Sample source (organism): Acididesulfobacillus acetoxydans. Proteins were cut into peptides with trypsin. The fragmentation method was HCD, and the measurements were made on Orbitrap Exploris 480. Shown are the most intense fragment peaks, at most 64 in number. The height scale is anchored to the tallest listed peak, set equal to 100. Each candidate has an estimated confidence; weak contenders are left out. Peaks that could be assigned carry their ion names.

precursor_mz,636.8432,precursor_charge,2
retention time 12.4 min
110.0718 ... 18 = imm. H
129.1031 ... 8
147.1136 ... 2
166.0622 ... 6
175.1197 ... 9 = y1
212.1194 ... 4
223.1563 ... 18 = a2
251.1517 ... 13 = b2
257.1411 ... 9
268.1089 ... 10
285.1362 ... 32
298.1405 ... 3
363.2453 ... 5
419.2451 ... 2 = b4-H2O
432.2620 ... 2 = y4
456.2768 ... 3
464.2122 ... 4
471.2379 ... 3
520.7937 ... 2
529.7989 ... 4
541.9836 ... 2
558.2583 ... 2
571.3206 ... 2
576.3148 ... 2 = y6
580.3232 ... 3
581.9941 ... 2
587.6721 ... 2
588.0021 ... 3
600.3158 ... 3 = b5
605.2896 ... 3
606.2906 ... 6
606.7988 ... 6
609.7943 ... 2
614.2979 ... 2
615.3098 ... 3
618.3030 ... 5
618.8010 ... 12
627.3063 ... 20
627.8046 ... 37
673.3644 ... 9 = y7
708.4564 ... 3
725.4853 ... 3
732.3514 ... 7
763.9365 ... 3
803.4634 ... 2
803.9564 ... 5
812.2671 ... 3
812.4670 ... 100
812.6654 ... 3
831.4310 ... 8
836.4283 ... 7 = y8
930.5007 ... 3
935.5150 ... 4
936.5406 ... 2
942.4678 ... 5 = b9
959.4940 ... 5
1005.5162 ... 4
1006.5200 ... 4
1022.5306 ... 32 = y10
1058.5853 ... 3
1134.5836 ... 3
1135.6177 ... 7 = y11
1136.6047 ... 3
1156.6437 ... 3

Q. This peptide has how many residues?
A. 12 residues long.

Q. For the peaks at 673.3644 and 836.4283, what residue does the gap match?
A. Subtraction gives 163.0639, which matches the residue mass of tyrosine (Y) (163.0633).

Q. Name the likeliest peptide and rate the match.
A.
* HISVYPSGTGVR - 99%

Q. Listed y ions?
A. y1, y4, y6, y7, y8, y10 and y11.

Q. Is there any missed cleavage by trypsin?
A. There are none.

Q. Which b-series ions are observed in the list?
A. b2, b5 and b9.